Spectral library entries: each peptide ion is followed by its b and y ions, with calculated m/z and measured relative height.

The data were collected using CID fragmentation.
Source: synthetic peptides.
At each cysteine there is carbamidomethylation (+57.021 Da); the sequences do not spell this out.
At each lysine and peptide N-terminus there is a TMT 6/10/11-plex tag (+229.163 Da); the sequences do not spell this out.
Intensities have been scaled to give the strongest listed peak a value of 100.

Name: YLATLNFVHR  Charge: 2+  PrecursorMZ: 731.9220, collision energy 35
[312.18,8] <y2>
[393.23,84] <b1>
[411.25,6] <y3>
[479.27,5] <y8 2+>
[506.32,54] <b2>
[535.81,5] <y9 2+>
[558.31,15] <y4>
[577.35,59] <b3>
[644.87,19] <b9 2+>
[672.36,40] <y5>
[678.40,41] <b4>
[785.44,31] <y6>
[791.49,25] <b5>
[886.49,66] <y7>
[905.53,51] <b6>
[957.53,100] <y8>
[1052.60,58] <b7>
[1070.61,97] <y9>
[1151.67,75] <b8>
[1288.73,41] <b9>

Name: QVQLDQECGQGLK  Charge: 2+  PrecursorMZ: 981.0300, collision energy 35
[358.23,16] <b1>
[376.28,19] <y1>
[457.30,15] <b2>
[489.36,5] <y2>
[546.38,17] <y3>
[585.36,28] <b3>
[674.44,4] <y4>
[698.44,19] <b4>
[731.46,11] <y5>
[752.89,1] <y11 2+>
[813.47,100] <b5>
[891.49,23] <y6>
[941.53,12] <b6>
[1020.53,14] <y7>
[1070.57,15] <b7>
[1148.59,63] <y8>
[1230.60,8] <b8>
[1263.62,26] <y9>
[1287.62,4] <b9>
[1376.70,19] <y10>
[1415.68,19] <b10>
[1472.70,7] <b11>
[1504.76,16] <y11>
[1585.78,19] <b12>
[1603.83,18] <y12>

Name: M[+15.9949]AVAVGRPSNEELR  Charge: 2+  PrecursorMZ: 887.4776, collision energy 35
[288.20,71] <y2>
[377.21,6] <b1>
[417.25,40] <y3>
[500.76,6] <y8 2+>
[546.29,11] <y4>
[547.31,11] <b3>
[578.81,3] <y10 2+>
[614.84,9] <b10 2+>
[618.35,6] <b4>
[663.86,9] <y12 2+>
[699.38,20] <y13 2+>
[717.42,11] <b5>
[743.88,3] <b12 2+>
[747.36,6] <y6>
[774.44,9] <b6>
[800.42,9] <b13 2+>
[844.42,63] <y7>
[930.54,29] <b7>
[1000.52,6] <y8>
[1057.54,6] <y9>
[1156.61,3] <y10>
[1227.64,6] <y11>
[1228.67,6] <b10>
[1357.71,29] <b11>
[1486.75,100] <b12>
[1599.84,26] <b13>

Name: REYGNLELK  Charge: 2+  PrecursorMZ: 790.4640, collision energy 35
[376.28,50] <y1>
[386.27,25] <b1>
[425.22,2] <b5 2+>
[481.77,2] <b6 2+>
[489.36,96] <y2>
[515.31,13] <b2>
[546.29,12] <b7 2+>
[602.83,5] <b8 2+>
[618.40,20] <y3>
[678.38,7] <b3>
[731.49,21] <y4>
[735.40,9] <b4>
[845.53,7] <y5>
[849.44,14] <b5>
[902.55,15] <y6>
[962.53,13] <b6>
[1065.61,37] <y7>
[1091.57,100] <b7>
[1194.66,38] <y8>
[1204.65,37] <b8>

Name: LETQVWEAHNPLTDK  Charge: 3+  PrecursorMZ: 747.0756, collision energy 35
[343.25,1] <b1>
[376.28,18] <y1>
[401.75,1] <y5 2+>
[458.77,2] <y6 2+>
[472.30,3] <b2>
[491.30,6] <y2>
[527.30,7] <y7 2+>
[562.82,7] <y8 2+>
[573.34,1] <b3>
[592.35,12] <y3>
[662.35,24] <b9 2+>
[701.40,5] <b4>
[705.43,16] <y4>
[719.37,80] <b10 2+>
[720.38,62] <y10 2+>
[767.90,2] <b11 2+>
[800.47,17] <b5>
[802.49,100] <y5>
[824.44,4] <b12 2+>
[874.96,2] <b13 2+>
[884.46,2] <y13 2+>
[916.53,26] <y6>
[932.48,17] <b14 2+>
[948.99,1] <y14 2+>
[986.55,6] <b6>
[1053.59,3] <y7>
[1115.59,15] <b7>
[1124.63,1] <y8>
[1186.63,26] <b8>
[1323.69,2] <b9>

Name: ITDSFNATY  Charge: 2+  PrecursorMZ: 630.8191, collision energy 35
[283.13,56] <y2>
[468.21,6] <y4>
[615.28,6] <y5>
[793.43,12] <b5>
[907.47,12] <b6>
[978.51,100] <b7>
[1079.56,12] <b8>

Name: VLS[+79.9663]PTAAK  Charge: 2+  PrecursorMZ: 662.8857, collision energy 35
[329.24,10] <b1>
[376.28,8] <y1>
[442.32,8] <b2>
[447.31,11] <y2>
[518.35,6] <y3>
[609.32,1] <b3>
[619.40,3] <y4>
[716.45,100] <y5>
[878.46,2] <b6>
[883.45,2] <y6>
[949.50,4] <b7>
[996.53,4] <y7>

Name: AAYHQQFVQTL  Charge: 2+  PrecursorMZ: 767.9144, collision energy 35
[301.21,1] <b1>
[361.21,3] <y3>
[372.24,1] <b2>
[400.72,5] <b5 2+>
[464.75,19] <b6 2+>
[535.31,4] <b3>
[538.28,44] <b7 2+>
[587.81,57] <b8 2+>
[607.34,2] <y5>
[651.84,100] <b9 2+>
[672.37,17] <b4>
[702.37,38] <b10 2+>
[735.40,3] <y6>
[800.43,10] <b5>
[863.46,2] <y7>
[928.48,9] <b6>
[1000.52,2] <y8>
[1075.55,10] <b7>
[1174.62,22] <b8>

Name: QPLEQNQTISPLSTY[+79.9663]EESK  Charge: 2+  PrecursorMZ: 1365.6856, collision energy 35
[455.28,3] <b2>
[463.31,11] <y2>
[568.37,9] <b3>
[592.35,10] <y3>
[697.41,26] <b4>
[721.39,8] <y4>
[825.47,20] <b5>
[896.43,2] <y13 2+>
[939.51,20] <b6>
[964.42,8] <y5>
[1017.49,2] <y15 2+>
[1065.47,12] <y6>
[1067.57,32] <b7>
[1082.01,1] <y16 2+>
[1138.55,11] <y17 2+>
[1152.50,59] <y7>
[1168.62,30] <b8>
[1187.07,11] <y18 2+>
[1265.59,52] <y8>
[1281.70,100] <b9>
[1368.73,4] <b10>
[1449.67,87] <y10>
[1465.78,6] <b11>
[1562.76,16] <y11>
[1578.87,20] <b12>
[1663.80,17] <y12>
[1665.90,13] <b13>
[1766.95,2] <b14>
[1905.90,6] <y14>

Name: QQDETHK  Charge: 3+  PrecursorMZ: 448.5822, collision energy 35
[257.17,88] <y2 2+>
[307.69,78] <y3 2+>
[358.23,9] <b1>
[372.22,45] <y4 2+>
[376.28,100] <y1>
[429.73,23] <y5 2+>
[484.74,16] <b6 2+>
[486.29,12] <b2>
[493.76,29] <y6 2+>
[513.33,45] <y2>
[601.31,65] <b3>
[614.38,11] <y3>
[730.36,47] <b4>
[743.42,1] <y4>
[831.40,30] <b5>
[986.51,1] <y6>

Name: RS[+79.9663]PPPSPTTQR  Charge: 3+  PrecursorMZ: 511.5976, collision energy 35
[175.12,4] <y1>
[193.64,2] <b1 2+>
[277.14,5] <b2 2+>
[301.67,2] <y5 2+>
[325.66,2] <b3 2+>
[345.18,2] <y6 2+>
[374.19,3] <b4 2+>
[393.71,5] <y7 2+>
[404.23,2] <y3>
[422.72,2] <b5 2+>
[442.24,24] <y8 2+>
[466.23,8] <b6 2+>
[490.76,100] <y9 2+>
[505.27,11] <y4>
[553.27,3] <b2>
[565.28,2] <b8 2+>
[574.26,1] <y10 2+>
[602.33,7] <y5>
[615.81,1] <b9 2+>
[679.84,4] <b10 2+>
[689.36,5] <y6>
[786.41,10] <y7>
[883.46,2] <y8>
[980.52,3] <y9>

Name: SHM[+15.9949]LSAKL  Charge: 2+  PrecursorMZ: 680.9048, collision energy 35
[317.20,15] <b1>
[436.73,8] <b6 2+>
[454.26,15] <b2>
[489.36,12] <y2>
[522.81,12] <y7 2+>
[560.40,15] <y3>
[601.30,19] <b3>
[615.36,100] <b7 2+>
[647.43,27] <y4>
[714.38,12] <b4>
[760.51,23] <y5>
[801.41,8] <b5>
[872.45,4] <b6>
[907.55,12] <y6>
[1044.61,8] <y7>

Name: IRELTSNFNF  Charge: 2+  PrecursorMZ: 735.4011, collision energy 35
[280.13,1] <y2>
[343.25,1] <b1>
[499.36,2] <b2>
[522.31,10] <b7 2+>
[541.24,1] <y4>
[595.84,12] <b8 2+>
[628.27,3] <y5>
[652.86,100] <b9 2+>
[842.40,2] <y7>
[929.56,2] <b6>
[1043.60,7] <b7>
[1127.55,2] <y9>
[1190.67,7] <b8>
[1304.72,1] <b9>

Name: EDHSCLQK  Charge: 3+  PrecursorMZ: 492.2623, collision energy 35
[252.67,3] <y2 2+>
[306.15,29] <b3 2+>
[309.21,3] <y3 2+>
[349.67,33] <b4 2+>
[359.21,9] <b1>
[376.28,77] <y1>
[389.23,11] <y4 2+>
[429.68,64] <b5 2+>
[432.74,14] <y5 2+>
[474.24,47] <b2>
[486.23,73] <b6 2+>
[501.27,3] <y6 2+>
[504.33,100] <y2>
[550.26,41] <b7 2+>
[558.79,3] <y7 2+>
[611.30,53] <b3>
[617.42,65] <y3>
[698.33,17] <b4>
[777.45,17] <y4>
[858.36,3] <b5>
[864.48,3] <y5>
[971.45,3] <b6>